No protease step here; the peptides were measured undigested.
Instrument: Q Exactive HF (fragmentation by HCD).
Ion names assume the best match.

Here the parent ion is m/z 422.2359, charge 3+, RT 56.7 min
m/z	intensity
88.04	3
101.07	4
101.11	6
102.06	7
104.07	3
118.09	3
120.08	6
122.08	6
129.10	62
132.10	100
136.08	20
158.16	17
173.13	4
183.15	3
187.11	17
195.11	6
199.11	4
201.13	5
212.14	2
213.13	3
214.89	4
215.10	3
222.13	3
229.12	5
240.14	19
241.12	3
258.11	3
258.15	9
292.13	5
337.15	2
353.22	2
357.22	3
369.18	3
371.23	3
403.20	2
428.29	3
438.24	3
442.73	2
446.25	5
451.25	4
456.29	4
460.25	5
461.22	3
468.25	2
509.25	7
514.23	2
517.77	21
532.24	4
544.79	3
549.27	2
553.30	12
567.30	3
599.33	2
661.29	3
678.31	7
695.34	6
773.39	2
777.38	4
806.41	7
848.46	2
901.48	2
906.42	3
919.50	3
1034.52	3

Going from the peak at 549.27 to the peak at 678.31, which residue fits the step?
Gap: 129.04 | Match: glutamate (E) | Residue mass: 129.04

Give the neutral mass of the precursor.
First m/z − 1.00728, then × 3: 1263.686 Da.

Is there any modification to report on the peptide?
The answer is no.

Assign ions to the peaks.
[(132.10, "y1"), (258.15, "b2"), (549.27, "b4"), (678.31, "b5"), (806.41, "b6"), (919.50, "b7"), (460.25, "b7 2+"), (1034.52, "b8"), (517.77, "b8 2+"), (567.30, "b9 2+"), (240.14, "b2-H2O"), (241.12, "b2-NH3"), (403.20, "b3-H2O"), (532.24, "b4-NH3"), (661.29, "b5-NH3"), (901.48, "b7-H2O"), (451.25, "b7-H2O 2+"), (509.25, "b8-NH3 2+"), (101.11, "a1"), (187.11, "internal DV-CO"), (201.13, "internal ID-CO"), (215.10, "internal DV"), (229.12, "internal ID"), (258.11, "internal QE"), (292.13, "internal YQ"), (353.22, "internal EKI-H2O"), (357.22, "internal KID"), (371.23, "internal EKI"), (456.29, "internal KIDV"), (88.04, "Imm-D"), (101.07, "Imm-Q"), (102.06, "Imm-E"), (136.08, "Imm-Y")]

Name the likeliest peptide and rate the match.
KEYQEKIDVL
Match confidence: 99%

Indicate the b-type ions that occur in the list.
b2, b4, b5, b6, b7, b8 and b9.

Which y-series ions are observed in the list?
y1.

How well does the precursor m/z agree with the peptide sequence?
Theoretical m/z 422.2310; mass error +11.7 ppm.